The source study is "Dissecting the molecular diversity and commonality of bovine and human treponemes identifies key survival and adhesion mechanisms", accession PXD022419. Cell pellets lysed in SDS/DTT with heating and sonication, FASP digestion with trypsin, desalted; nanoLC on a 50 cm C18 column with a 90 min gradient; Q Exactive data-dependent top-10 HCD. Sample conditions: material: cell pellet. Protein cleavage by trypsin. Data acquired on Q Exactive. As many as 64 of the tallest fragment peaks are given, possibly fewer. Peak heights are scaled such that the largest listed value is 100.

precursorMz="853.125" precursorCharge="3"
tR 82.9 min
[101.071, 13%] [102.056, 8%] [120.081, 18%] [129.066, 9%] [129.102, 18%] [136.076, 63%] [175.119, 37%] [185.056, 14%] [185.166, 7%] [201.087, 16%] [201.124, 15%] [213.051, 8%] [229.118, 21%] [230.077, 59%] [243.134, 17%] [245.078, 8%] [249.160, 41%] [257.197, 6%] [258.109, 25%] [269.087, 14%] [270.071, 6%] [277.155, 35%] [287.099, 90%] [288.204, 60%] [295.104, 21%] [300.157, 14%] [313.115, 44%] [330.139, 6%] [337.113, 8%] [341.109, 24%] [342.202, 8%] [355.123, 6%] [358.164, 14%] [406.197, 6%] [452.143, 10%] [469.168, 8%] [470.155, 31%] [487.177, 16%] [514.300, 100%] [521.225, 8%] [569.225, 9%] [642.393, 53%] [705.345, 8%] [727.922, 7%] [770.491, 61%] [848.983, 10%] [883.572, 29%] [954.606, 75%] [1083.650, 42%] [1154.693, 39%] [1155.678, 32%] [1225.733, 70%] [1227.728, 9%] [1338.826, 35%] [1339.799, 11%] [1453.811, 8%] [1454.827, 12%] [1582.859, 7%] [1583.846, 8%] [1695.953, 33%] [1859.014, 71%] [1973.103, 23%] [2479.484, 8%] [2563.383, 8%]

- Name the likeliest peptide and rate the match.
  DNGAEVLYLEDLAAEAIKKPEIR, probability 0.99

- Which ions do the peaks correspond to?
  {"175.119": "y1 +R", "288.204": "y2 +I", "514.300": "y4 +PE", "642.393": "y5 +K", "770.491": "y6 +K", "883.572": "y7 +I", "954.606": "y8 +A", "1083.650": "y9 +E", "1154.693": "y10 +A", "1225.733": "y11 +A", "1338.826": "y12 +L", "1582.859": "y14 +ED", "1695.953": "y15 +L", "1859.014": "y16 +Y", "230.077": "b2 +DN", "287.099": "b3 +G", "487.177": "b5 +AE", "213.051": "b2-NH3", "269.087": "b3-H2O", "270.071": "b3-NH3", "341.109": "b4-NH3", "469.168": "b5-H2O", "470.155": "b5-NH3", "569.225": "b6-NH3", "101.071": "GA-CO internal", "129.066": "GA internal", "201.087": "AE internal", "201.124": "EV-CO internal", "229.118": "EV internal", "243.134": "LE internal", "245.078": "ED internal", "249.160": "LY-CO internal", "257.197": "KK internal", "258.109": "GAE internal", "277.155": "LY internal", "300.157": "AEV internal", "342.202": "EVL internal", "358.164": "LED internal", "406.197": "YLE internal", "521.225": "YLED internal", "102.056": "E immonium", "136.076": "Y immonium"}